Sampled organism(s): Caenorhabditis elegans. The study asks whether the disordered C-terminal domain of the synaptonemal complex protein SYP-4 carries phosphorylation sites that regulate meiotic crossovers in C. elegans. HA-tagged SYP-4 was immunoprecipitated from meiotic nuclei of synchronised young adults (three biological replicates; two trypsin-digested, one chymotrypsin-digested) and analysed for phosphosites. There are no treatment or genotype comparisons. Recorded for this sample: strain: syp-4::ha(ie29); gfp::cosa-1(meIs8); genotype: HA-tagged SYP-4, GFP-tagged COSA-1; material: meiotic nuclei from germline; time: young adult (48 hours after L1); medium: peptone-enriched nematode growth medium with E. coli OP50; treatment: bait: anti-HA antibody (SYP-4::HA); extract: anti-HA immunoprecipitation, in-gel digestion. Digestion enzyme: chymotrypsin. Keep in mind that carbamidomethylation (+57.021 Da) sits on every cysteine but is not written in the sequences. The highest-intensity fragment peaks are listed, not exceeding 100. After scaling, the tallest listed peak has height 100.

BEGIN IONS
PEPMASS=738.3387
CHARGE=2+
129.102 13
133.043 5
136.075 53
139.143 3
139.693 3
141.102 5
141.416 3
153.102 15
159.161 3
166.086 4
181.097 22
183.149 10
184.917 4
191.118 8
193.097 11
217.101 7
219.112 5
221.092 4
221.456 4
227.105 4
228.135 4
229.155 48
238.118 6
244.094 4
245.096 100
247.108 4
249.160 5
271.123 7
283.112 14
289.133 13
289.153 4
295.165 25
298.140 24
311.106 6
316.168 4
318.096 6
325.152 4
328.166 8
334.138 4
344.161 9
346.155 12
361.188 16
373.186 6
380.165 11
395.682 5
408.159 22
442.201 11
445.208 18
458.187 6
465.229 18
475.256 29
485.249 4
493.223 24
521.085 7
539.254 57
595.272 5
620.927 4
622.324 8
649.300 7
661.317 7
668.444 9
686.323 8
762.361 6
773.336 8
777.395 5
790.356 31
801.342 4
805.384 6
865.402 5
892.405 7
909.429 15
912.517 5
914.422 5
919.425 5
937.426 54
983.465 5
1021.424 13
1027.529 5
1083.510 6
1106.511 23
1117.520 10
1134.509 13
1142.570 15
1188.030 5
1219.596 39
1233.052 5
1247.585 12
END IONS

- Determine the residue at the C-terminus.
  Leucine or isoleucine, written L/I.

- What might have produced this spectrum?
  CKGFPAEFPM[Oxidation]YL (secure)

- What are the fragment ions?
  295.165,y2
442.201,y3
539.254,y4
686.323,y5
983.465,y8
289.133,b2
346.155,b3
493.223,b4
661.317,b6
790.356,b7
395.682,b7^2+
937.426,b8
475.256,y4-CH4SO
622.324,y5-CH4SO
271.123,b2-H2O
773.336,b7-NH3
1117.520,b10-CH4SO
133.043,a1
465.229,a4
762.361,a7
909.429,a8
298.140,internal-PAE
316.168,internal-FPA
373.186,internal-GFPA
408.159,internal-PM[Oxidation]Y
445.208,internal-FPAE
136.075,immonium Y

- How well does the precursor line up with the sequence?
  The calculated value is m/z 738.3385, and the resulting error is +0.2 ppm.